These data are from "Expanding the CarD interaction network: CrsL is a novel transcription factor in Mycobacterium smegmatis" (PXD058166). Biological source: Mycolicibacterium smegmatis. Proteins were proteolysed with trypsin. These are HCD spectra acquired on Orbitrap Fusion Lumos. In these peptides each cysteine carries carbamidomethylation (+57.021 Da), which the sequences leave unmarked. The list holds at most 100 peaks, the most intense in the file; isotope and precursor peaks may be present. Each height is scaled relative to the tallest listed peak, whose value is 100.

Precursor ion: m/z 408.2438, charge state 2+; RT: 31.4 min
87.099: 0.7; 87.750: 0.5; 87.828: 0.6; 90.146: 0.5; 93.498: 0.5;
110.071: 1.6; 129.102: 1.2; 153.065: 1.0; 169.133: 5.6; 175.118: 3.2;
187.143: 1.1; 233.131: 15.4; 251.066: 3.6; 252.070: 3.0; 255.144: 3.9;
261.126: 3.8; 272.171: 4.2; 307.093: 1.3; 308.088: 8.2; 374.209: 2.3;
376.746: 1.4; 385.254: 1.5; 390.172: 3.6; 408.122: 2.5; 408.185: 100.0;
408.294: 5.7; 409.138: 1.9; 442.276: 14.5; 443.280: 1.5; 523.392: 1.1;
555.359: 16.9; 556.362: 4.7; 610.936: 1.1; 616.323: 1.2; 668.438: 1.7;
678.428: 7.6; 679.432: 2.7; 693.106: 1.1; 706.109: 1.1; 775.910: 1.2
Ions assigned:
  175.118 y1
  233.131 a2
  255.144 y2-NH3
  261.126 b2
  272.171 y2
  374.209 b3
  385.254 y3
  442.276 y4
  443.280 y4 13C
  555.359 y5
  556.362 y5 13C
  668.438 y6
Rank 1: M[Oxidation]IIGIPR
Reliability: confident
Mods: oxidation on M1; Molecular formula: C36H66N10O9S; Precursor error: -0.5 ppm; Matched intensity: 31%; Observed mass: 814.473 Da